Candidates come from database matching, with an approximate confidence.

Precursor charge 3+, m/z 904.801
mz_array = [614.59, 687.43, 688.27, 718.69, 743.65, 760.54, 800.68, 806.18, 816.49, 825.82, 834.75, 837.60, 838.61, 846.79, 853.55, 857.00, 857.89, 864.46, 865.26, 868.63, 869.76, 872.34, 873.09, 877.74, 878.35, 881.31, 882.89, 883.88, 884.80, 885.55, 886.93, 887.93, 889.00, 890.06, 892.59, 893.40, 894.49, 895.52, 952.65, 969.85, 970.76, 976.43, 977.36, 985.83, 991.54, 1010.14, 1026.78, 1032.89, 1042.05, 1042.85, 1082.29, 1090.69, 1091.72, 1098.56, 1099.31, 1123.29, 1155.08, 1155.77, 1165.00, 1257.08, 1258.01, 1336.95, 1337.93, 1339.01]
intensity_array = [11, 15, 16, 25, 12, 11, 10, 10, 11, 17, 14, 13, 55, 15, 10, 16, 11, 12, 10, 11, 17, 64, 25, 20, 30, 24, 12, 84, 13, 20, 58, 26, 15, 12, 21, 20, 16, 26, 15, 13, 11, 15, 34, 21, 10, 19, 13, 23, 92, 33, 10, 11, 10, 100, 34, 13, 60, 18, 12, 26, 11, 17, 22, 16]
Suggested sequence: VTGM[Oxidation]LLEM[Oxidation]DQTEILHLLEAPDALK (good, 90%)
Mods: oxidation on M4 and oxidation on M8
Elemental formula: C118H198N28O40S2
Calculated mass: 2711.3762 Da
Intensity explained: 19%
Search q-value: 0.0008
Source protein: Polyadenylate-binding protein (SELMODRAFT_10868, D8QQ78)
Location: 564-587
Protein's organism: Selaginella moellendorffii
Observed mass: 2711.381 Da
Residues the ladder does not order: V1-M4, L6-E7, M8-H15, E18-K24
Assignments:
b15^2: 872.34
y17^2: 977.36
b17^2: 985.83
y19^2: 1098.56
y20^2: 1155.08

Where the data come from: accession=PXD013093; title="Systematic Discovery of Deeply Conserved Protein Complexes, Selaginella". The sample material stems from Selaginella moellendorffii. Sample details: run type: fraction series; material: green tissue; extract: native protein extract, size exclusion chromatography; fraction: SEC fraction 04. Digestion protease: trypsin. The experiment used Orbitrap Fusion Lumos as its mass spectrometer. Fragment masses are of low resolution, good to about 0.5 m/z.